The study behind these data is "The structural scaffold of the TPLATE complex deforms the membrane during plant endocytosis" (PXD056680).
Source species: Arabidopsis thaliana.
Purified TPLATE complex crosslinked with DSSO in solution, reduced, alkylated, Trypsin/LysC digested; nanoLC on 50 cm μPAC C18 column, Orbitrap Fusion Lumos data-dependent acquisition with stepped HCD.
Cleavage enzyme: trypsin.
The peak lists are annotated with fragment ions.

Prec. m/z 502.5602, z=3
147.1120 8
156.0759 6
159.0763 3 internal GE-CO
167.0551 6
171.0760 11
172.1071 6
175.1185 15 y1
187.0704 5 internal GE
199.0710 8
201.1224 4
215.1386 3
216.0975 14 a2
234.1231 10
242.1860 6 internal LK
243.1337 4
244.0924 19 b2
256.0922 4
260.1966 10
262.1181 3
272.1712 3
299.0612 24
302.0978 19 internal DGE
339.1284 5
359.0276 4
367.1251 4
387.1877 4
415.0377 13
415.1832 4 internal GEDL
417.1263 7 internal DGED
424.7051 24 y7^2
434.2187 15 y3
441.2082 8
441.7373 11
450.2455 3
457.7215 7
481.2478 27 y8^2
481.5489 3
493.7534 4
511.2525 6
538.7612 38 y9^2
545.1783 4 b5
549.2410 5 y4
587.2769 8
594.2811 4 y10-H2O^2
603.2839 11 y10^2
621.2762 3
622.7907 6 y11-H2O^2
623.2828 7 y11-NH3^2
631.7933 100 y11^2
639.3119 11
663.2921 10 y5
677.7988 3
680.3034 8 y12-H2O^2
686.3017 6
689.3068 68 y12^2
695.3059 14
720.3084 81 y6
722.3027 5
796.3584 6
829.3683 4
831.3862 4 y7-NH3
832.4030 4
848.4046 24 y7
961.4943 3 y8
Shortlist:
- (cam)-ADGEDLKGNDC(cam)VR: 85%
Elemental formula: C58H96N20O25S; Theoretical neutral mass: 1504.6576 Da; Error: +0.8 ppm; Explained intensity: 68%; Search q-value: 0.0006; Precursor neutral mass: 1504.659 Da; Order not fixed by the main ion series: C11-V12